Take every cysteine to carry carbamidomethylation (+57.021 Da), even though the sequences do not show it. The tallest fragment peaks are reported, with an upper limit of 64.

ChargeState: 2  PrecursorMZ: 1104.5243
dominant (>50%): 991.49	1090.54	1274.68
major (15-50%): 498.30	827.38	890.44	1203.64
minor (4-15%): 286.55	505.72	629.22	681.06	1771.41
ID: (ac)-SGDGSGSGSTVALVTGGYDHTIK - probable, 90%
PTMs: acetylation on the N-terminus | Calculated mass: 2207.0342 Da | Precursor mass error: -0.1 ppm | Explained intensity: 84% | Measured neutral mass: 2207.034 Da
Peak identities: y_4 498.30, y_8 890.44, y_9 991.49, y_10 1090.54, y_11 1203.64, y_12 1274.68, b_8-H2O 629.22

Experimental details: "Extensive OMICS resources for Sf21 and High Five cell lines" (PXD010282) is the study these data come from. The study's record names Spodoptera frugiperda and Trichoplusia ni. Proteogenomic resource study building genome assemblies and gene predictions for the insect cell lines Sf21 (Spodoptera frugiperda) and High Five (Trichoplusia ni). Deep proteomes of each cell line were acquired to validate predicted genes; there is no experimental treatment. Recorded for this sample: strain: High Five; material: cells; extract: tryptic peptides, high pH reversed-phase prefractionated; method: MaxQuant Andromeda peak list, HCD FTMS. Protein digestion was performed with trypsin. Note that fragments of known charge are reported as if singly charged.